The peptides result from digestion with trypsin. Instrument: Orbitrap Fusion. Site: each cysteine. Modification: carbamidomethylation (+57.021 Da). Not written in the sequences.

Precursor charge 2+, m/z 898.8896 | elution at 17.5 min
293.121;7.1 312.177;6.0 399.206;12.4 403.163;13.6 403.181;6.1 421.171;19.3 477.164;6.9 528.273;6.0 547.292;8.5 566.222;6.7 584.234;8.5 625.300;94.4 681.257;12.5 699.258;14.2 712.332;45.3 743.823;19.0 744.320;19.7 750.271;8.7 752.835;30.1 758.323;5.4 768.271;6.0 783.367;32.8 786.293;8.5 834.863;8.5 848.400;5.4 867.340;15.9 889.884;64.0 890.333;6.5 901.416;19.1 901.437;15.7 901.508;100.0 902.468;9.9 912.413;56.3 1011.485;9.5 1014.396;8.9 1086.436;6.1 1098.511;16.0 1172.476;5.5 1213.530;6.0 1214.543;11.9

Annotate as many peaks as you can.
312.177 y2, 399.206 y3, 403.163 b3-H2O, 421.171 b3, 566.222 b4-H2O, 584.234 b4, 625.300 y5, 681.257 b5-H2O, 699.258 b5, 712.332 y6, 743.823 y13-H2O(2+), 744.320 y13-NH3(2+), 752.835 y13(2+), 768.271 b6-H2O, 783.367 y7, 786.293 b6, 867.340 b7-H2O, 889.884 parent-H2O(2+), 912.413 y8, 1011.485 y9, 1014.396 b8, 1098.511 y10, 1172.476 b10, 1213.530 y11

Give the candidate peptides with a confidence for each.
* EYQYDSVEASPESHR [0.99]

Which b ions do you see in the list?
b3, b4, b5, b6, b8 and b10.

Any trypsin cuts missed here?
None present.

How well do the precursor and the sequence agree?
The theoretical value, m/z 898.8897, yields a relative error of -0.2 ppm.

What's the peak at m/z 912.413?
Identity of m/z 912.413: y8 - the last 8 residues (EASPESHR), charge 1+.